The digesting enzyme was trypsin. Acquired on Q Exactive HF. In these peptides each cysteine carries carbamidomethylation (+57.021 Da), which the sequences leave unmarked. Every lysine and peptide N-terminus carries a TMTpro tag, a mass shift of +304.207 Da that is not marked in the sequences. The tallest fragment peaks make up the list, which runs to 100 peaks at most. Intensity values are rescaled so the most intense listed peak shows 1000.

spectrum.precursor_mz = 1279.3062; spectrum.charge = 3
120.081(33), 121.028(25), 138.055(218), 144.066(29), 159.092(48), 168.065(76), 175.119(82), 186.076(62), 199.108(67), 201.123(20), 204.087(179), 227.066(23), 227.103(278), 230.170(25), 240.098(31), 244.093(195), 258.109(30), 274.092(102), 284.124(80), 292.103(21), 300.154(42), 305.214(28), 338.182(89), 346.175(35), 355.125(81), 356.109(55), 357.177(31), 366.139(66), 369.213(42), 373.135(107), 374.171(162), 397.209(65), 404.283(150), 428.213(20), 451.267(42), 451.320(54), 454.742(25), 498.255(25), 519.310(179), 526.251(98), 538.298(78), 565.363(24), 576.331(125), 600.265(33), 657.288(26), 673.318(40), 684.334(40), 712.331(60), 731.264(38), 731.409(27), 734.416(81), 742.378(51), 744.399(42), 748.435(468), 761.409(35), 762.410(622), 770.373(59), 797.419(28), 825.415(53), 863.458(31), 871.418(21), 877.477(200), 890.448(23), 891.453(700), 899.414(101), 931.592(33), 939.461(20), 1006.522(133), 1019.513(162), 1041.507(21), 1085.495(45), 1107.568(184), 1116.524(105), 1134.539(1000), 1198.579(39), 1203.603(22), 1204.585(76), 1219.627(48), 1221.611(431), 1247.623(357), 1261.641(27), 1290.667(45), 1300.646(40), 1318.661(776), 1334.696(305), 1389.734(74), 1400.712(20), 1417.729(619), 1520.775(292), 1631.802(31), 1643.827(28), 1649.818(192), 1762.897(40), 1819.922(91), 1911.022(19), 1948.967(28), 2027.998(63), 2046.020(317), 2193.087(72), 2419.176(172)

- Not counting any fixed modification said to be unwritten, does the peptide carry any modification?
  No reportable modification.

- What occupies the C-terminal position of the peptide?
  That is arginine (R).

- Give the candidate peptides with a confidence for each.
  VDGWEQDLAVPEFPEGLEWLNTEEPLSIYR
Confidence in the match: 99%

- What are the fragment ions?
  175.119 y1 +R | 338.182 y2 +Y | 451.267 y3 +I | 538.298 y4 +S | 748.435 y6 +PL | 877.477 y7 +E | 1006.522 y8 +E | 1107.568 y9 +T | 1221.611 y10 +N | 1334.696 y11 +L | 1520.775 y12 +W | 1649.818 y13 +E | 825.415 y13(2+) | 1762.897 y14 +L | 1819.922 y15 +G | 1948.967 y16 +E | 2046.020 y17 +P | 2193.087 y18 +F | 2419.176 y20 +PE | 404.283 b1 +V | 519.310 b2 +D | 576.331 b3 +G | 762.410 b4 +W | 891.453 b5 +E | 1019.513 b6 +Q | 1134.539 b7 +D | 1247.623 b8 +L | 1318.661 b9 +A | 1417.729 b10 +V | 1643.827 b12 +PE | 731.409 y6-NH3 | 1203.603 y10-H2O | 1204.585 y10-NH3 | 1631.802 y13-H2O | 2027.998 y17-H2O | 744.399 b4-H2O | 1116.524 b7-H2O | 1300.646 b9-H2O | 1400.712 b10-NH3 | 734.416 a4 | 863.458 a5 | 1219.627 a8 | 1290.667 a9 | 1389.734 a10 | 199.108 int(PE-CO) | 201.123 int(LS) | 227.103 int(PE) | 240.098 int(EQ-H2O) | 244.093 int(QD) | 258.109 int(EQ) | 284.124 int(PEG) | 300.154 int(DLA) | 355.125 int(EQD-H2O) | 357.177 int(QDL) | 373.135 int(EQD) | 374.171 int(PEF) | 397.209 int(AVPE) | 428.213 int(QDLA) | 526.251 int(PEGLE) | 600.265 int(PEFPE) | 657.288 int(PEFPEG) | 712.331 int(PEGLEW) | 120.081 Imm-F | 159.092 Imm-W | 305.214 whole tag

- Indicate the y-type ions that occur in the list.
  y1, y2, y3, y4, y6, y7, y8, y9, y10, y11, y12, y13, y14, y15, y16, y17, y18 and y20.

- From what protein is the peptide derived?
  NHL repeat containing 2 (Nhlrc2, A0ABK0M4I3), residues 45 to 74.

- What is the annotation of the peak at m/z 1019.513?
  Ion: b6. m/z: 1019.513. Corresponds to the first 6 residues (VDGWEQ), charge 1+.

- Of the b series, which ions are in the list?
  b1, b2, b3, b4, b5, b6, b7, b8, b9, b10 and b12.